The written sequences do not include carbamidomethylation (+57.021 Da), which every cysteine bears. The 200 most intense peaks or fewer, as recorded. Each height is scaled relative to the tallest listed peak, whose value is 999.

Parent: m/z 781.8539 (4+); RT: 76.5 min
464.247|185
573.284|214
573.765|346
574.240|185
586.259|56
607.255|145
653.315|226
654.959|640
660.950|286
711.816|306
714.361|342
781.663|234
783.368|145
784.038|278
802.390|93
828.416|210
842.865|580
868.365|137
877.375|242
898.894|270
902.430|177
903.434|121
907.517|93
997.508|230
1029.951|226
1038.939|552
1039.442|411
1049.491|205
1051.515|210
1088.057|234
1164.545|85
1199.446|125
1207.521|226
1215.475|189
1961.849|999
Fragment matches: 573.765: b10-H2O^2; 586.259: internal PCQSL; 607.255: y5-H2O; 711.816: b12-H2O^2; 714.361: b6; 842.865: y13^2; 898.894: y14-NH3^2; 902.430: b8; 903.434: b8 iso1; 1049.491: b9; 1164.545: b10
Call: KPCQSLSTFDFENFDFYHHVSDEFK - doubtful; KPCQSISTFDFENFDFYHHVSDEFK - doubtful
The I/L forms fit the peaks equally well.
Measured neutral mass: 3123.386 Da

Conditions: The sample was sourced from Flavobacterium johnsoniae. The sample was digested using trypsin. Which instrument? timsTOF Pro.